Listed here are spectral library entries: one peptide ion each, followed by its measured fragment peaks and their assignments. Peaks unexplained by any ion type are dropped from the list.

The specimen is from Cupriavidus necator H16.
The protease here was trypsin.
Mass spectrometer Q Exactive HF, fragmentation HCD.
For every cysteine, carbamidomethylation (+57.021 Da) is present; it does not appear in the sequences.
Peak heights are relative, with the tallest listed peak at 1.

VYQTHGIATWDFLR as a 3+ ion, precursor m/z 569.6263
120.081=0.29 Imm-F
136.076=1.00 Imm-Y
158.092=0.07 y1-NH3
159.092=0.31 Imm-W
171.113=0.08 int(GI)
175.119=0.25 y1
235.144=0.65 a2
239.114=0.09 int(TH)
263.139=0.13 b2
292.130=0.10 int(YQ)
360.179=0.11 y5-NH3++
435.272=0.40 y3
550.299=0.56 y4
608.317=0.35 y10++
658.841=0.10 y11++
659.343=0.11 y11++ 13C
686.326=0.15 b6
713.863=0.19 y12-H2O++
714.363=0.25 y12-NH3++
736.378=0.41 y5
795.399=0.08 y13-H2O++
795.897=0.10 y13-H2O++ 13C
799.407=0.10 b7
804.403=0.27 y13++
837.426=0.30 y6
870.448=0.12 b8
908.463=0.47 y7
953.485=0.09 b9-H2O
1021.546=0.08 y8
1078.569=0.40 y9
1215.627=0.11 y10
Confidence: confident, 99%

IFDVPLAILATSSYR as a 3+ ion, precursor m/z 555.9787
120.081=0.19 Imm-F
136.076=0.04 Imm-Y
157.134=0.10 int(LA-CO)
175.119=0.12 y1
183.149=0.11 int(PL-CO)
185.128=0.08 int(LA)
199.181=0.05 int(IL-CO)
211.144=0.15 int(PL)
227.176=0.04 int(IL)
233.165=0.24 a2
261.160=0.10 b2
263.103=0.04 int(FD)
282.181=0.29 int(PLA)
298.212=0.02 int(LAI)
312.155=0.03 int(DVP)
321.156=0.04 y2-NH3
333.664=0.03 y6-H2O++
338.182=0.05 y2
376.187=0.20 b3
381.249=0.02 int(VPLA)
390.206=0.06 y7-H2O++
395.265=0.19 int(PLAI)
408.188=0.03 y3-NH3
425.214=0.11 y3
447.260=0.07 a4
475.255=0.10 b4
495.220=0.02 y4-NH3
508.350=0.08 int(PLAIL)
512.246=0.31 y4
572.308=0.06 b5
587.333=0.03 y11-H2O++
595.283=0.05 y5-H2O
613.294=0.67 y5
666.320=0.11 y6-H2O
684.331=1.00 y6
685.393=0.05 b6
728.433=0.06 a7
738.417=0.02 b7-H2O
756.429=0.27 b7
779.404=0.11 y7-H2O
797.415=0.52 y7
869.513=0.15 b8
892.487=0.05 y8-H2O
910.499=0.11 y8
963.527=0.06 y9-H2O
981.535=0.10 y9
1094.623=0.02 y10
1191.675=0.05 y11
Confidence: confident, 99%

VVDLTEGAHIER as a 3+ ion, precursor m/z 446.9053
102.055=0.02 Imm-E
110.072=0.05 Imm-H
171.149=1.00 a2
175.119=0.14 y1
187.108=0.03 int(VD-CO)
187.144=0.02 int(LT-CO)
197.129=0.02 int(LT-H2O)
199.144=0.24 b2
201.124=0.56 int(DL-CO)
203.103=0.07 int(TE-CO)
213.087=0.03 int(TE-H2O)
215.103=0.06 int(VD)
215.139=0.03 int(LT)
229.118=0.23 int(DL)
231.098=0.08 int(TE)
266.125=0.02 int(GAH)
277.656=0.05 y4++
288.119=0.03 int(TEG)
312.155=0.10 int(DLT-H2O)
314.171=0.07 b3
328.187=0.02 int(VDL)
330.166=0.08 int(DLT)
341.685=0.12 y6++
397.201=0.09 y7-H2O++
406.207=0.09 y7++
417.246=0.10 y3
456.731=0.37 y8++
504.268=0.04 y9-H2O++
513.273=0.12 y9++
554.305=0.20 y4
561.781=0.08 y10-H2O++
570.786=0.21 y10++
611.315=0.02 y11-H2O++
620.321=0.05 y11++
625.342=0.09 y5
665.342=0.02 y6-NH3
682.364=0.53 y6
793.397=0.05 y7-H2O
811.406=0.37 y7
894.441=0.02 y8-H2O
912.454=0.42 y8
1025.540=0.03 y9
1140.573=0.02 y10
Confidence: confident, 99%

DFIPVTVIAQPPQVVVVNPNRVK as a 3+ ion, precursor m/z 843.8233
185.129=0.05 int(IA)
197.129=0.13 int(PV)
200.103=0.03 int(AQ)
201.124=0.05 int(VT)
213.160=0.03 int(VI)
235.108=0.30 a2
263.103=0.38 b2
280.166=0.11 int(PVT-H2O)
298.176=0.18 int(PVT)
298.213=0.05 int(VVV)
313.187=0.04 int(IAQ)
314.207=0.04 int(TVI)
323.171=0.03 int(QPP)
376.187=0.06 b3
385.245=0.04 int(TVIA)
397.245=0.20 int(PVTV)
422.240=0.04 int(PPQV)
510.329=0.12 int(PVTVI)
521.307=0.04 int(PPQVV)
581.365=0.10 int(PVTVIA)
613.378=0.11 y5
620.377=0.03 int(PPQVVV)
674.907=0.04 y12++
714.922=0.05 y13-NH3++
718.766=0.03 y20+++
719.099=0.04 y20+++ 13C
723.433=1.00 y13++
727.421=0.12 y6
754.416=0.02 b7-H2O
772.427=0.03 b7
778.953=0.16 y14-NH3++
787.461=0.04 y14++
787.964=0.06 y14++ 13C
822.981=0.16 y15++
826.490=0.09 y7
879.524=0.21 y16++
925.557=0.10 y8
929.058=0.09 y17++
979.581=0.17 y18++
1024.627=0.10 y9
1077.643=0.24 y20++
1123.696=0.04 y10
1348.808=0.10 y12
1445.859=0.54 y13
1573.920=0.05 y14
1644.960=0.06 y15
Confidence: confident, 99%

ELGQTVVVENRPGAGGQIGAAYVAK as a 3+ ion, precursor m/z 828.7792
186.087=0.15 int(GQ)
201.123=0.06 y2-NH3
215.139=0.34 a2
218.150=0.14 y2
225.123=0.13 b2-H2O
243.134=0.08 b2
269.124=0.07 int(GQT-H2O)
287.135=0.06 int(GQT)
299.172=0.16 int(LGQ)
317.218=0.08 y3
386.203=0.03 int(GQTV)
410.204=0.07 b4-H2O
428.216=0.05 b4
480.282=0.06 y4
511.251=0.15 b5-H2O
529.262=0.05 b5
551.320=0.04 y5
610.318=0.08 b6-H2O
628.330=0.03 b6
630.338=0.03 y14++
679.381=0.07 y7
708.389=0.04 y15++
765.414=0.15 y16++
792.460=0.04 y8
820.929=0.04 y17-H2O++
870.959=0.03 y18-NH3++
879.469=0.69 y18++
920.494=0.04 y19-NH3++
929.003=1.00 y19++
978.538=0.49 y20++
1020.052=0.04 y21-H2O++
1029.062=0.51 y21++
1034.561=0.03 y11
1093.085=0.03 y22++
1113.093=0.06 y23-NH3++
1121.602=0.22 y23++
1259.679=0.11 y14
1640.852=0.04 y17-H2O
Confidence: confident, 99%

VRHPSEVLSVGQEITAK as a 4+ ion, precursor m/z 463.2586
129.102=0.13 y1-H2O
130.087=0.08 y1-NH3
147.113=0.18 y1
159.113=0.08 int(SV-CO)
186.087=0.19 int(GQ)
187.108=0.03 int(SV)
197.129=0.05 int(IT-H2O)
200.139=0.04 y2-H2O
201.124=0.07 y2-NH3
215.139=0.05 int(IT)
218.150=0.24 y2
239.150=0.04 b2-NH3
256.177=0.06 b2
289.164=0.07 b5++
315.130=0.09 int(GQE)
319.198=0.46 y3
336.190=0.11 y6-H2O++
344.680=0.16 b6-H2O++
353.685=0.56 b6++
365.193=0.09 y7-NH3++
393.236=0.19 b3
394.214=0.07 b7-H2O++
403.220=1.00 b7++
432.282=0.30 y4
459.762=0.39 b8++
494.272=1.00 b9-H2O++
503.278=0.56 b9++
543.314=0.09 y5-H2O
543.807=0.10 b10-H2O++
561.325=0.51 y5
577.320=0.04 b5
672.356=0.14 y6-NH3
689.385=0.16 y6
706.363=0.42 b6
729.379=0.21 y7-NH3
746.405=0.58 y7
777.435=0.04 a7
805.432=0.42 b7
918.517=0.09 b8
987.539=0.20 b9-H2O
1005.546=0.08 b9
Confidence: confident, 99%